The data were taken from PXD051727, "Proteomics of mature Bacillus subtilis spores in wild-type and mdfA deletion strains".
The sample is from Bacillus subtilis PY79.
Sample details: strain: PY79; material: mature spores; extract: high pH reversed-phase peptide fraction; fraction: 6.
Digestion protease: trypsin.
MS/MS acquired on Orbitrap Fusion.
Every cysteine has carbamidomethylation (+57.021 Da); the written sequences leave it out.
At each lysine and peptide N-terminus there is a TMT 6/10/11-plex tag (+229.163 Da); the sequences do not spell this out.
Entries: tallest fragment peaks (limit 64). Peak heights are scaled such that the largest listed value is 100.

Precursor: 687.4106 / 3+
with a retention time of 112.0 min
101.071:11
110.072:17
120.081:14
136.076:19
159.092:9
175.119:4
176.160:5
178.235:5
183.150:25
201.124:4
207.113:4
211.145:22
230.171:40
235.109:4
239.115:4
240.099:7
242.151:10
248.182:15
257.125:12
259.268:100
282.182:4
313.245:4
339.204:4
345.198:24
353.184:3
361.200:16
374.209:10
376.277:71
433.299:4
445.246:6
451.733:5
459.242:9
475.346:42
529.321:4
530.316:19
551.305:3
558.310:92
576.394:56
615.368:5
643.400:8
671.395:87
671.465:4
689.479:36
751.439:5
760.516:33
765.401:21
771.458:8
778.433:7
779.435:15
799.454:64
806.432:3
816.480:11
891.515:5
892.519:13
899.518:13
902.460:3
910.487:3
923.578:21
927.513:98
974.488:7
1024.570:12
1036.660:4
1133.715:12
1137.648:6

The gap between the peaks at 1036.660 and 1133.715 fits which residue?
The two peaks differ by 97.055; this matches proline (P), residue mass 97.053.

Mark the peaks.
101.071: Imm-Q | 136.076: Imm-Y | 183.150: int(PL-CO) | 201.124: int(TV) | 207.113: int(YA-CO) | 211.145: int(PL) | 230.171: whole tag | 235.109: int(YA) | 242.151: int(LQ) | 257.125: int(QQ) | 339.204: int(QPL) | 345.198: b1 | 374.209: int(PLY) | 376.277: y1 | 445.246: int(PLYA) | 459.242: b3 | 475.346: y2 | 530.316: a4 | 558.310: b4 | 576.394: y3 | 643.400: a5 | 671.395: b5 | 671.465: y4-H2O | 689.479: y4 | 760.516: y5 | 771.458: a6 | 799.454: b6 | 899.518: a7 | 910.487: b7-NH3 | 923.578: y6 | 927.513: b7 | 1024.570: b8 | 1036.660: y7 | 1133.715: y8 | 1137.648: b9

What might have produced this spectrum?
N(+0.98)GGVLQQPLYALTVK
Posterior probability: 0.99
Other contenders: -

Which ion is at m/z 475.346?
m/z 475.346 is y2: the last 2 residues (VK), charge 1+.

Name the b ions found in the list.
b1, b3, b4, b5, b6, b7, b8 and b9.

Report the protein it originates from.
General stress protein Ctc (ctc, P14194), residues 116 to 130.